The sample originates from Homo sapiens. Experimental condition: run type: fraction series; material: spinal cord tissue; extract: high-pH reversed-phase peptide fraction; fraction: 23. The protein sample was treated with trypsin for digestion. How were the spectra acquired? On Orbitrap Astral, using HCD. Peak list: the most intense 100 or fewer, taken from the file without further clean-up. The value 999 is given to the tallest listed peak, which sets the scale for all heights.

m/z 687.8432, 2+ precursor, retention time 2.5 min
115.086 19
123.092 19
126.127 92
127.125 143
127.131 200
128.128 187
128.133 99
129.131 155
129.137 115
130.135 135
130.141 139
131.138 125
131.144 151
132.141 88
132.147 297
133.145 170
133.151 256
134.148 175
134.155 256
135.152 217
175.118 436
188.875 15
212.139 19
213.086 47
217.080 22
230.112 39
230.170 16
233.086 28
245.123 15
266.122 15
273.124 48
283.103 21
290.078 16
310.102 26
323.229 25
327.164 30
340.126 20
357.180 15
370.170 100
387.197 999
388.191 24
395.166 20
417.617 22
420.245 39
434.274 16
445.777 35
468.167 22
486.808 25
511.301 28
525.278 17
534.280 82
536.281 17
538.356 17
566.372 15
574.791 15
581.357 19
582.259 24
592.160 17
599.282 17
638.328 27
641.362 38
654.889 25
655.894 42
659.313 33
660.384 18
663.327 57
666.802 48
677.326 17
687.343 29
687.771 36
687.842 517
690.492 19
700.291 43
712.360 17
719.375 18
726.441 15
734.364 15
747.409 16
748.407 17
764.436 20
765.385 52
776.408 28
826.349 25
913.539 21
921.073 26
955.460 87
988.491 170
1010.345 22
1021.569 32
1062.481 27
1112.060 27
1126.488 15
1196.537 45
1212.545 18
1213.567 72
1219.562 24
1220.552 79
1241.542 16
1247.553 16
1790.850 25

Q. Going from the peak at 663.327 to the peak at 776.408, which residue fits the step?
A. The spacing comes out at 113.081. That corresponds to leucine or isoleucine (L/I), residue mass 113.084.

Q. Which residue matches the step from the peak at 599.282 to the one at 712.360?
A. The spacing of 113.078 matches leucine or isoleucine (L/I), whose residue mass is 113.084.

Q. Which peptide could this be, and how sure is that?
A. [TMTpro]-DGGELPDPDR - firm

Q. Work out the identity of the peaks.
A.
y3 387.197
precursor++ 687.842
y1 175.118
tag reporter 132.147
tag reporter 133.151
tag reporter 134.155
tag reporter 135.152
tag reporter 127.131
tag reporter 128.128
tag reporter 134.148
b7 988.491
tag reporter 133.145
tag reporter 129.131
tag reporter 131.144
tag reporter 127.125
tag reporter 130.141
tag reporter 130.135
tag reporter 131.138
tag reporter 129.137
y3-NH3 370.170
tag reporter 128.133
tag reporter 126.127
tag reporter 132.141
y9 955.460
b3 534.280
b4 663.327
internal PD 213.086
b1 420.245
b5 776.408
y5-NH3 582.259
y6 712.360
y5 599.282